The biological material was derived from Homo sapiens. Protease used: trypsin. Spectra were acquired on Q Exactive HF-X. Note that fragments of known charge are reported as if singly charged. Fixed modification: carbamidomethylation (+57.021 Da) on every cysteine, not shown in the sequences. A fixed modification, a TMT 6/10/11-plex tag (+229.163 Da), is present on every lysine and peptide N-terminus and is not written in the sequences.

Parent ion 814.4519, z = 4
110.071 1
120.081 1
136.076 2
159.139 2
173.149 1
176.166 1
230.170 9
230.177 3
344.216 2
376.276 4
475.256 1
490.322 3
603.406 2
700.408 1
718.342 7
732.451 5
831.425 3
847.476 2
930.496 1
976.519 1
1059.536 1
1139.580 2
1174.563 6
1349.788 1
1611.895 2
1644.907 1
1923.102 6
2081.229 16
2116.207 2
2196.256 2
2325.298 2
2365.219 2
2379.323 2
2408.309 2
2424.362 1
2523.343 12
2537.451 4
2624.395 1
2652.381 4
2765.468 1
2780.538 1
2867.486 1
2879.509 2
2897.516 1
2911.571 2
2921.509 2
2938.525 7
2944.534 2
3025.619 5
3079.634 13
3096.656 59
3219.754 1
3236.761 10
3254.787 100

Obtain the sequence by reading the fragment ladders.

Precursor m/z 814.4519, charge 4+, neutral mass 3253.778 Da.

Here is the y series, read from the C-terminus and starting from water plus a proton (19.018):
y1 376.276: +357.258 = K(+229.16)
y2 490.322: +114.046 = N
y3 603.406: +113.084 = L/I
y4 732.451: +129.045 = E
y5 847.476: +115.025 = D
y6 976.519: +129.043 = E
y7 1139.580: +163.061 = Y
y? 2081.229: +941.649 = a gap, left open
y? 2196.256: +115.027 = D
y? 2325.298: +129.042 = E
y? 2424.362: +99.064 = V
y? 2537.451: +113.089 = L/I
y? 2780.538: +243.087 = a gap that fits D + Q, or E + N, or G + W (order open)
y? 2911.571: +131.033 = M
Subtracting the last y ion from MH+: 343.21 = N with the terminal +229.16

b series read N-terminus first; origin at a proton (1.007):
b1 344.216: +343.209 = N with the terminal +229.16
b2 475.256: +131.040 = M
b4 718.342: +243.086 = a gap that fits D + Q, or E + N, or G + W (order open)
b5 831.425: +113.083 = L/I
b6 930.496: +99.071 = V
b7 1059.536: +129.040 = E
b8 1174.563: +115.027 = D
b10 1644.907: +470.344 = a gap that fits K(+229.16) + L/I (order open)
b12 2116.207: +471.300 = a gap that fits K(+229.16) + N (order open)
b14 2408.309: +292.102 = a gap that fits E + Y (order open)
b15 2523.343: +115.034 = D
b16 2652.381: +129.038 = E
b17 2765.468: +113.087 = L/I
b18 2879.509: +114.041 = N
The last b ion falls 357.27 short of MH+ minus water, which corresponds to K(+229.16)

Result: NM[243.086]LVED[470.344][471.300]YEDELNK, incomplete where a mass is shown. L is written for L/I.

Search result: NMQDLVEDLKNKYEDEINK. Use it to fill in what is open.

243.086 Da is QD, whose residues add up to 243.086.
470.344 Da is LK(tmt), whose residues add up to 470.342.
471.300 Da is NK(tmt), whose residues add up to 471.301.
Total: 3253.768 Da calculated, 3253.778 Da from the precursor.

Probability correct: 99%
Interpreted peaks:
376.276 → y1+ +K
490.322 → y2+ +N
603.406 → y3+ +I
732.451 → y4+ +E
847.476 → y5+ +D
976.519 → y6+ +E
1139.580 → y7+ +Y
2081.229 → y11+
2196.256 → y12+ +D
2325.298 → y13+ +E
2424.362 → y14+ +V
2537.451 → y15+ +L
2780.538 → y17+ +QD
2911.571 → y18+ +M
344.216 → b1+ +N
475.256 → b2+ +M
718.342 → b4+ +QD
831.425 → b5+ +L
930.496 → b6+ +V
1059.536 → b7+ +E
1174.563 → b8+ +D
1644.907 → b10+ +LK
2116.207 → b12+ +NK
2408.309 → b14+ +YE
2523.343 → b15+ +D
2652.381 → b16+ +E
2765.468 → b17+ +I
2879.509 → b18+ +N
2624.395 → a16+
3254.787 → precursor+
136.076 → imm(Y)
230.170 → cleaved tag